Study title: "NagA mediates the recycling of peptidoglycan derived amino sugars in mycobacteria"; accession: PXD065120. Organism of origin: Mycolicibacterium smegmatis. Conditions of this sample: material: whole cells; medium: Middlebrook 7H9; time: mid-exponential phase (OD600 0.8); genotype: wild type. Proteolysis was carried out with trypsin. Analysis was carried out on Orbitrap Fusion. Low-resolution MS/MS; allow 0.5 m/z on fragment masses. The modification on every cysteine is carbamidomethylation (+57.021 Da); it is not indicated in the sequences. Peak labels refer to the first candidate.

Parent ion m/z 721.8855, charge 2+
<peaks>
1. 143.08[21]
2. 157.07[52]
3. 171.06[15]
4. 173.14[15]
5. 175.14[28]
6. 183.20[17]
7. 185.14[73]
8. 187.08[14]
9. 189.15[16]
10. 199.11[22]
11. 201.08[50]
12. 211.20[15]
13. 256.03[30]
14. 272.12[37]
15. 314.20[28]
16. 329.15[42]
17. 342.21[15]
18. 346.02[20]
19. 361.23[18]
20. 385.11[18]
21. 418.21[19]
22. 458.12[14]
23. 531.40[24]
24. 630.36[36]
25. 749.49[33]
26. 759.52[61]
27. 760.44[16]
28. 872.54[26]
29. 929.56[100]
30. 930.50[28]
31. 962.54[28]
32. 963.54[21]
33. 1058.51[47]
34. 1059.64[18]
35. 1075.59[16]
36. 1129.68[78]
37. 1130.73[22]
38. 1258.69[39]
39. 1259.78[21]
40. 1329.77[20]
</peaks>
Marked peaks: y8 at 929.56; y10 at 1129.68; b2 at 185.14; y6 at 759.52; a2 or y1-H2O at 157.07; y9 at 1058.51; y11 at 1258.69; y5 at 630.36; y1 at 175.14; b3 at 314.20; y8 isotope at 930.50; y7 at 872.54; y4 at 531.40; y10 isotope at 1130.73; y11 isotope at 1259.78; y12 at 1329.77; y3 at 418.21; y9 isotope at 1059.64; b4 at 385.11; y2 at 361.23; y6 isotope at 760.44
Likeliest peptide: IAEAEGLEVLGWR
Match confidence: firm, 99%
Error: -0.1 ppm
Measured neutral mass: 1441.756 Da